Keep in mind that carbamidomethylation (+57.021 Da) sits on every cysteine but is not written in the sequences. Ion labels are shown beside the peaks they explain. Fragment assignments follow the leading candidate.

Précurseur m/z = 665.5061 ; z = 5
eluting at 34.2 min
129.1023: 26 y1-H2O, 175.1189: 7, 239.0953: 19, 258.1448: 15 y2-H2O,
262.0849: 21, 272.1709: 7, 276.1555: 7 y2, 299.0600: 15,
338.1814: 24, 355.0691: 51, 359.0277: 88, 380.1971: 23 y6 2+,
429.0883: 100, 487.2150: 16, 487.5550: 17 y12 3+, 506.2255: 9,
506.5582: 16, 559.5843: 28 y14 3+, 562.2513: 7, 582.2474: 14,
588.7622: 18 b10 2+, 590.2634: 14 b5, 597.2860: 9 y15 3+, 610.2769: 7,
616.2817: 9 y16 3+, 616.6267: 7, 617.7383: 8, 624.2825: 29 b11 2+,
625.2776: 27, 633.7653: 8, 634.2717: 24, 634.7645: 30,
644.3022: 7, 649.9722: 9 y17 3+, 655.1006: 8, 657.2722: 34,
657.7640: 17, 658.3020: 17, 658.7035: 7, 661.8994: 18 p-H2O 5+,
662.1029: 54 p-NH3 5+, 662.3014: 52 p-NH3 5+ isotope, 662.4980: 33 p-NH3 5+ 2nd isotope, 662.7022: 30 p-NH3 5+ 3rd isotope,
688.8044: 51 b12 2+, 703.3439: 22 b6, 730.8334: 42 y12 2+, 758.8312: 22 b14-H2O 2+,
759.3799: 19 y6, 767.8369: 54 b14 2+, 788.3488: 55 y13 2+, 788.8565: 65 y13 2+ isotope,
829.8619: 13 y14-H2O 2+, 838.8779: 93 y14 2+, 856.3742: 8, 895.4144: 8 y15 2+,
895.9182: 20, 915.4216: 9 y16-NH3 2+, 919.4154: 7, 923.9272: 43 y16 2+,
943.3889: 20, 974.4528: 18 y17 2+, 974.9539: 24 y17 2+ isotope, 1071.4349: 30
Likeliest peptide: M[+15.9949]KDQALKDDDAETGLTDGEEKEEPKEEEK
Confidence: 90%
Close rivals: nothing close
PTMs: oxidation on M1 | Molecular formula: C135H219N35O60S | Calculated monoisotopic mass: 3322.4882 Da | Explained intensity: 58% | Bond coverage: 12 of 28 | Protein: Synaptotagmin-1 (SYT1, P21579) | Location: 114-142 | Taxon: Homo sapiens | Residues whose order the peaks leave open: M1-A5, K7-D10, G18-E23, P24-E27, E28-K29

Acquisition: The sample was taken from Homo sapiens. Method used for fragmentation: HCD.